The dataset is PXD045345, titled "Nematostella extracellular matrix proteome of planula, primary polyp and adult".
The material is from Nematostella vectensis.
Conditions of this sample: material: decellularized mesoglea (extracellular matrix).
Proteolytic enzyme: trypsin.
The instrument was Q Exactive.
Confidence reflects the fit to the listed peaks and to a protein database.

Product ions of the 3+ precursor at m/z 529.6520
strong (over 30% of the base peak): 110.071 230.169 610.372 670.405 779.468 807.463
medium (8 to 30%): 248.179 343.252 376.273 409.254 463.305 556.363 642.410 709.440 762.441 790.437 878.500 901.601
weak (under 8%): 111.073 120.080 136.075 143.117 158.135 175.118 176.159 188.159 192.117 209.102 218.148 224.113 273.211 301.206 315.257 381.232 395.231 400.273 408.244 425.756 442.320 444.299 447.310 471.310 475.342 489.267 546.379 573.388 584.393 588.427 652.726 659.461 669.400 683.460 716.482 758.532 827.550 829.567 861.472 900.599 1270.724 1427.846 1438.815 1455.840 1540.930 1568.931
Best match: [TMT6plex]-LVNNHAVFSK[TMT6plex]
Assignment confidence: 99%
Other possibilities: none found
Modified residues: a TMT 6/10/11-plex tag on the N-terminus and a TMT 6/10/11-plex tag on K10
Mass error: -0.3 ppm
Measured neutral mass: 1585.934 Da
Fragment ions: y1 = 376.273, y2 = 463.305, y3 = 610.372, y4 = 709.440, b1 = 343.252, b2 = 442.320, b3 = 556.363, b4 = 670.405, b5 = 807.463, b6 = 878.500, b5-NH3 = 790.437, b5-H2O 2+ = 395.231, b6-NH3 = 861.472, a1 = 315.257, a4 = 642.410, a5 = 779.468, int. HA = 209.102, Imm-H = 110.071, Imm-F = 120.080, cleaved tag = 230.169, Imm-H M+1 = 111.073